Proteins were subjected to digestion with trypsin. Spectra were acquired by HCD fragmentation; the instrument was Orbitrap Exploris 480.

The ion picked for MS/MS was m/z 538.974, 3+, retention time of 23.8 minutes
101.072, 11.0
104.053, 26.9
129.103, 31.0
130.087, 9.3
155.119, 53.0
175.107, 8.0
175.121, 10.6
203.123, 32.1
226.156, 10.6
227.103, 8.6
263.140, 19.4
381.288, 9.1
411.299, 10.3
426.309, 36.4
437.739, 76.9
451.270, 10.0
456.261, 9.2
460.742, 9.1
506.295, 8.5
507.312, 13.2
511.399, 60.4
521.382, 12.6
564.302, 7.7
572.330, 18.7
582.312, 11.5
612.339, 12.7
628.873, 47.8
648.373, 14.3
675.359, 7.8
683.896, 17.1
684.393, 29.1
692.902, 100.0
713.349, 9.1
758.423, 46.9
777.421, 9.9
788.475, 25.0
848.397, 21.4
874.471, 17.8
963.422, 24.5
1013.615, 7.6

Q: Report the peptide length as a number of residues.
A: A total of 13 residues.

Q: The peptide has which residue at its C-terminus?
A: Arginine (R).

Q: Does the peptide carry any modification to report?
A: No, there is none to report.

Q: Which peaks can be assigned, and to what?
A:
175.121 y1
451.270 y7++
572.330 y9++
628.873 y10++
692.902 y11++
758.423 y12++
683.896 y11-H2O++
684.393 y11-NH3++
203.123 a2
101.072 imm(Q)
104.053 imm(M)

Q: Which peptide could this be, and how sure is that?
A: VMQLEIEREALKR
ID confidence: 99%
Probably mixed in: HVLTMMAQLDPKPGKPYVK/4 at m/z 539.05, with b5 582.312, b6 713.349, y7 788.475, y9 1013.615